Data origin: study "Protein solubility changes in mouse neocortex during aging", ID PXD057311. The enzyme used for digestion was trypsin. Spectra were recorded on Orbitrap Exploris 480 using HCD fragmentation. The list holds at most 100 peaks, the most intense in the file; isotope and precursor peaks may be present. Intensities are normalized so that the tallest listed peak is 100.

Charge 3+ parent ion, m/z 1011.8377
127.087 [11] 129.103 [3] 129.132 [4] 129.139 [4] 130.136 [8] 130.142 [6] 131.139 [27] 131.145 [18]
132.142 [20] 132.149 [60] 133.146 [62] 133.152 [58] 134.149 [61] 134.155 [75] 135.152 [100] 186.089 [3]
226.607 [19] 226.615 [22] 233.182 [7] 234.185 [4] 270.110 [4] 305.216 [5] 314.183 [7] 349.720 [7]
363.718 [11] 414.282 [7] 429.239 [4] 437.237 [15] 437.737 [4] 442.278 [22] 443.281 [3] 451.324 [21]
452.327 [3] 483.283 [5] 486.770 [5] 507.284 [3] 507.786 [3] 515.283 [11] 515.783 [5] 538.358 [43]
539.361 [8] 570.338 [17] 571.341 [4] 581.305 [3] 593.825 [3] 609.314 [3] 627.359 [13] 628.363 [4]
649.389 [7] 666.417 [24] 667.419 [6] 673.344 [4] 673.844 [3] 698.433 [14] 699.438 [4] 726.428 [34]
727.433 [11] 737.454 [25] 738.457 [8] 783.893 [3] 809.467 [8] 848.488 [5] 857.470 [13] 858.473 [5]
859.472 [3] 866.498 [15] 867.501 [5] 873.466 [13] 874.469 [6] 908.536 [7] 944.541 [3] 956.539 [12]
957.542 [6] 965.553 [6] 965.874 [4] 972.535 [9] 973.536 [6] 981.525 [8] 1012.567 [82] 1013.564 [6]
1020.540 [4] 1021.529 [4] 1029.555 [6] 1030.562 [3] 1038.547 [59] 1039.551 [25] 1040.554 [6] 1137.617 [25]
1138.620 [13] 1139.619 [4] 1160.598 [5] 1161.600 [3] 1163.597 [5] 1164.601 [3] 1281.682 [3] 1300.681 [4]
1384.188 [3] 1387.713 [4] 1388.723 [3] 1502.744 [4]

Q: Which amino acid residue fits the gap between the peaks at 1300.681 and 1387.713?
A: The gap comes to 87.032. The residue that fits is serine (S), residue mass 87.032.

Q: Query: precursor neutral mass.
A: It comes to 3032.491 Da, via (m/z − 1.00728) × 3.

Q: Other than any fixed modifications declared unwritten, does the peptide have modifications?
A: Yes. To report: acetylation on the N-terminus, oxidation on M5, oxidation on M8, a TMTpro tag on K11 and a TMTpro tag on K22.

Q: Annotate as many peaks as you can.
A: 451.324 y1 +K(tmtpro); 538.358 y2 +S; 666.417 y3 +Q; 737.454 y4 +A; 866.498 y5 +E; 981.525 y6 +D; 1038.547 y7 +G; 1137.617 y8 +V; 1300.681 y9 +Y; 1387.713 y10 +S; 1502.744 y11 +D; 649.389 y3-NH3; 848.488 y5-H2O; 1020.540 y7-H2O; 1021.529 y7-NH3; 305.216 tag ion; 129.132 reporter ion; 129.139 reporter ion; 130.136 reporter ion; 130.142 reporter ion; 131.139 reporter ion; 131.145 reporter ion; 132.142 reporter ion; 132.149 reporter ion; 133.146 reporter ion; 133.152 reporter ion; 134.149 reporter ion; 134.155 reporter ion; 135.152 reporter ion; 452.327 y1 13C; 539.361 y2 13C; 667.419 y3 13C; 738.457 y4 13C; 867.501 y5 13C; 1039.551 y7 13C; 1040.554 y7 13C2; 1138.620 y8 13C; 1139.619 y8 13C2; 1388.723 y10 13C

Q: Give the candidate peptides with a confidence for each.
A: (ac)-HQGVM(ox)VGM(ox)GQK(tmtpro)DSYVGDEAQSK(tmtpro)
Confidence: 99%

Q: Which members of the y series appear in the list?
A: y1, y2, y3, y4, y5, y6, y7, y8, y9, y10 and y11.

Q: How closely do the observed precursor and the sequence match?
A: By calculation the m/z is 1011.8349, which means an error of +2.8 ppm.

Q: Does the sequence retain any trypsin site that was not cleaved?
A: 1 missed, following K11.